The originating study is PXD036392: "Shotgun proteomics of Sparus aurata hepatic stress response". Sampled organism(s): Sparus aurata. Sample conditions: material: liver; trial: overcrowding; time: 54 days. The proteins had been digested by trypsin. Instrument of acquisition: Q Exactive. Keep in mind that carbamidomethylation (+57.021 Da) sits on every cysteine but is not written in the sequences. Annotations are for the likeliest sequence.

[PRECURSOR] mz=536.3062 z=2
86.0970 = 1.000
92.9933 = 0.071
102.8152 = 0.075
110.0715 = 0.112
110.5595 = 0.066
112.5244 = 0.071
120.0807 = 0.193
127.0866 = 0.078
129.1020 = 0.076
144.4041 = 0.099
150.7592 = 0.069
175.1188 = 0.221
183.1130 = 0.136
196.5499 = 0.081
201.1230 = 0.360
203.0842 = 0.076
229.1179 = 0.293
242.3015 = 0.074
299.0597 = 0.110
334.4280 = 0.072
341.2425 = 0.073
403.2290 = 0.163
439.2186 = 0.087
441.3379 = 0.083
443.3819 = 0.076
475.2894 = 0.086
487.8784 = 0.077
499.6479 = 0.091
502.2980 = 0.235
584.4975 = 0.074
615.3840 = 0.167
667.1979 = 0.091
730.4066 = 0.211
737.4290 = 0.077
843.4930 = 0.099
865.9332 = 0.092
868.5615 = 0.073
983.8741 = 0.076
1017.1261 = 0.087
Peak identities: 175.1188 = y1 | 403.2290 = y3 | 502.2980 = y4 | 615.3840 = y5 | 730.4066 = y6 | 843.4930 = y7 | 229.1179 = b2 | 439.2186 = b4-H2O | 201.1230 = a2 | 86.0970 = L/I immonium
Peptide call: EVIDLVLDR
Assignment confidence: very high, 99%
Formula: C47H82N12O16
Cleavages seen: 6 of 8